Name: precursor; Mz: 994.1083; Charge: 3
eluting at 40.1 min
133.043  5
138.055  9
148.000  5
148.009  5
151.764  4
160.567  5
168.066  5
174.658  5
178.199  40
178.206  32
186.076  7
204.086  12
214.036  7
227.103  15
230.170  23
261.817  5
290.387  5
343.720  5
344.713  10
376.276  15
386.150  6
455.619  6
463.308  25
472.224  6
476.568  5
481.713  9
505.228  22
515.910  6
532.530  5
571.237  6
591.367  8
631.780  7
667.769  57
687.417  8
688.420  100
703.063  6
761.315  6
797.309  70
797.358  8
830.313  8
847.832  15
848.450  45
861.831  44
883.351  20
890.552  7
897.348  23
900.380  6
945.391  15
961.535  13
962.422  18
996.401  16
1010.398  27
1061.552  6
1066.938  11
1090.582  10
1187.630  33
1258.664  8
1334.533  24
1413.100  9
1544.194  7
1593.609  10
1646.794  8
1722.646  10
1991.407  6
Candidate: [TMT6plex]-C[Carbamidomethyl]DGERDC[Carbamidomethyl]PDGSDEAPEIC[Carbamidomethyl]PQSK[TMT6plex]
Probability: 0.99
PTMs: a TMT 6/10/11-plex tag on the N-terminus, carbamidomethylation on C1, carbamidomethylation on C7, carbamidomethylation on C18 and a TMT 6/10/11-plex tag on K22
Calculated monoisotopic mass: 2979.3050 Da
Matched intensity: 68%
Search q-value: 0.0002
Source protein: Prolow-density lipoprotein receptor-related protein 1 (Lrp1, Q91ZX7)
Protein positions: 48-69
Fragment matches:
688.42	y4
797.31	b12²⁺
667.77	b9²⁺
848.45	y5
861.83	b13²⁺
1187.63	y8
1010.40	b16²⁺
463.31	y2
1334.53	b9
897.35	b14²⁺
230.17	whole tag
505.23	b2
962.42	b6
227.10	int. PE
945.39	b6-NH3
376.28	y1
961.54	y6
1066.94	b17²⁺
1593.61	b12
1090.58	y7
1722.65	b13
344.71	y4²⁺
481.71	b6²⁺
1646.79	y13
1258.66	y9
591.37	y3
386.15	int. C[Carbamidomethyl]PQ
133.04	imm(C(cam))

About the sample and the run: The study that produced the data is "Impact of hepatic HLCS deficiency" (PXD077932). The sample derives from Mus musculus. Sample conditions: run type: fraction series; material: liver; genotype: Hlcs floxed; time: 24 h fasted; tmt mix: eGFP-injected control and iCre-injected Hlcs liver knockout; fraction: 4. Cleaved with trypsin. Instrument: Orbitrap Fusion Lumos (fragmentation by HCD).